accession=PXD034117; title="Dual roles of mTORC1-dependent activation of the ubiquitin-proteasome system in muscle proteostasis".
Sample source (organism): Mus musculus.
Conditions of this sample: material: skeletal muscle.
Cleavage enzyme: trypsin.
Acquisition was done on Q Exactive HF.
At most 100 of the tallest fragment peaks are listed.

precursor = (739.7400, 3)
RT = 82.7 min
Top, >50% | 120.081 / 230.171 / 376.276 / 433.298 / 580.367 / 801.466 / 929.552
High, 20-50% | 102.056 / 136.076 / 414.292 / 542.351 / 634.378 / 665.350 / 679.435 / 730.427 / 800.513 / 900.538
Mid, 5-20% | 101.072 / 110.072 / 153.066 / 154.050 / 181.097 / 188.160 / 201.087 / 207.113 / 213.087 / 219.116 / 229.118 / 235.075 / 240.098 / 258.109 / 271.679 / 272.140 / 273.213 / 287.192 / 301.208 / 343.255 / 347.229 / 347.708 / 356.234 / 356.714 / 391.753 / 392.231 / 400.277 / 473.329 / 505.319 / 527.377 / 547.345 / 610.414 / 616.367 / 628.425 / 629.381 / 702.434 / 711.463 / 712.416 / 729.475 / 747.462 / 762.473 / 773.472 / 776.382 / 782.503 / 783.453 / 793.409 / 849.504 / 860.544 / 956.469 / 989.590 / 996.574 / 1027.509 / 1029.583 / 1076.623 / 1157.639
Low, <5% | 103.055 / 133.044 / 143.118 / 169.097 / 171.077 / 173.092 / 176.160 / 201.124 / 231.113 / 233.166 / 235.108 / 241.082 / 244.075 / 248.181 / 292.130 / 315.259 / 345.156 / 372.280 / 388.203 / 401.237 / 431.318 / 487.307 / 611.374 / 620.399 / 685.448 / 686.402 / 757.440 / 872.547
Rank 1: [TMT6plex]-ALQSTAVEQFSM[Oxidation]VFGK[TMT6plex]
ID confidence: high
Elemental formula: C94[13C]8H163N21[15N]2O29S
Theoretical neutral mass: 2216.1917 Da
Intensity explained: 56%
Bond coverage: 13 of 15
Protein match: Atypical kinase COQ8A, mitochondrial (Coq8a, Q60936)
Position in protein: 42-57
Assigned peaks: 101.072 is immonium Q; 102.056 is immonium E; 120.081 is immonium F; 173.092 is TA internal; 201.124 is VE-CO internal; 207.113 is FS-CO internal; 229.118 is VE internal; 230.171 is tag ion; 235.075 is SM[Oxidation] internal; 235.108 is FS internal; 240.098 is EQ-H2O internal; 258.109 is EQ internal; 273.213 is a1; 301.208 is b1; 376.276 is y1; 414.292 is b2; 433.298 is y2; 542.351 is b3; 580.367 is y3; 611.374 is b4-H2O; 629.381 is b4; 679.435 is y4; 702.434 is a5; 712.416 is b5-H2O; 730.427 is b5; 762.473 is y5-CH4SO; 773.472 is a6; 783.453 is b6-H2O; 801.466 is b6; 849.504 is y6-CH4SO; 872.547 is a7; 900.538 is b7; 996.574 is y7-CH4SO; 1029.583 is b8; 1157.639 is b9